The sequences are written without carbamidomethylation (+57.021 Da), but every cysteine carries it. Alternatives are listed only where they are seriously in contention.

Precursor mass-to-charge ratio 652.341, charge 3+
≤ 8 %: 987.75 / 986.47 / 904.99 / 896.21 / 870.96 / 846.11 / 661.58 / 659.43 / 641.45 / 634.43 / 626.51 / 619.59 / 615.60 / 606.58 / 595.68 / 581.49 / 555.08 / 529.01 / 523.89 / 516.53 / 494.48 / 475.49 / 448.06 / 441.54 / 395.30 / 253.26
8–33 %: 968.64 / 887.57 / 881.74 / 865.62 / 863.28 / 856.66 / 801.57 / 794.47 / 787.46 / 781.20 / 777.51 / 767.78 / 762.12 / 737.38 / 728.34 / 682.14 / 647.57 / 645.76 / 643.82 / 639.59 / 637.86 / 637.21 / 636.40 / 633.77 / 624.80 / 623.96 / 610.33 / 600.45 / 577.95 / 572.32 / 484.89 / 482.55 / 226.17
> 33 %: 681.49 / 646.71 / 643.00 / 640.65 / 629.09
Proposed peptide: PKPMTVFWSSLAQSFTK
Confidence in the match: firm
Modifications: none
Monoisotopic mass: 1954.0023 Da
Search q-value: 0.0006
Peak labels:
precursor-H2O(3+)	646.71
y6	681.49
b11-H2O(2+)	629.09
y8	881.74
b11(2+)	637.86
y9(2+)	484.89
y15(2+)	865.62
b14(2+)	781.20
y5	610.33
y7	794.47
b6-H2O	636.40
y9	968.64
y10(2+)	577.95
b2	226.17
y7-NH3	777.51
b7	801.57
b13(2+)	737.38
y15-H2O(2+)	856.66
y4	482.55
y8(2+)	441.54
a6	626.51
y3	395.30
b8(2+)	494.48
b16(2+)	904.99
b10(2+)	581.49
b8	987.75

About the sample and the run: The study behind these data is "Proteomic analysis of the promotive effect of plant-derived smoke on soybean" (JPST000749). Recorded for this sample: organism: Glycine max (soybean). Peptides were generated by digestion with trypsin. Spectra from LTQ Orbitrap. Fragments were measured at unit resolution, so match them within 0.5 m/z.